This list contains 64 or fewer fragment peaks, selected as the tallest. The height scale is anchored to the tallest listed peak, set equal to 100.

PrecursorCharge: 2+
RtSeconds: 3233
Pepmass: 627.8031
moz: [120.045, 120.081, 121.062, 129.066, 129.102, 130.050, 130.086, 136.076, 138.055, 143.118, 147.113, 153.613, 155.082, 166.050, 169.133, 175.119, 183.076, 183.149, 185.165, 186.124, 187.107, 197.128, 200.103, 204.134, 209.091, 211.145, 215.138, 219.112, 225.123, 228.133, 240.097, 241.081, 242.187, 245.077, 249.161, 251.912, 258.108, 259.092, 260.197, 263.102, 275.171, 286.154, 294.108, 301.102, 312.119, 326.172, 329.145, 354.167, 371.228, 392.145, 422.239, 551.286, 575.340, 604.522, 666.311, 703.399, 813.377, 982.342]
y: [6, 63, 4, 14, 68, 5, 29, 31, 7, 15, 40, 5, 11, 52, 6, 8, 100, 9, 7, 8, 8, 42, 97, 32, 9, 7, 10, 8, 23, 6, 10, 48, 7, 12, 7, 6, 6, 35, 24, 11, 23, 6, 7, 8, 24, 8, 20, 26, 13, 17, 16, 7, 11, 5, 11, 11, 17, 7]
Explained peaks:
147.11,y1 +K
204.13,y2 +G
275.17,y3 +A
422.24,y4 +F
551.29,y5 +E
666.31,y6 +D
813.38,y7 +F
200.10,b2 +AQ
329.15,b3 +E
129.10,y1-H2O
130.09,y1-NH3
186.12,y2-H2O
187.11,y2-NH3
183.08,b2-NH3
312.12,b3-NH3
129.07,internal AG
219.11,internal FA
240.10,internal QE-H2O
245.08,internal DE
258.11,internal QE
263.10,internal FD
392.15,internal FDE
120.08,imm(F)
Proposed sequence: AQELFDEFAGK
Match confidence: secure
Modified residues: none | Mass error: -0.9 ppm | Share of listed intensity explained: 57% | Cleavages seen: 9 of 10 | Protein: 2-oxoglutarate dehydrogenase E1 component (sucA, A0AAW7ID20) | Order taken from the database: A1-Q2

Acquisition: Species in the dataset: Aeromonas bestiarum and Aeromonas rivuli. Recorded for this sample: strain: DSM 13956; material: culture supernatant (secretome); medium: M9 minimal medium with amorphous chitin 0.5 g/L. Cleaved with trypsin. The mass spectrometer used was Q Exactive HF, with HCD as the fragmentation method.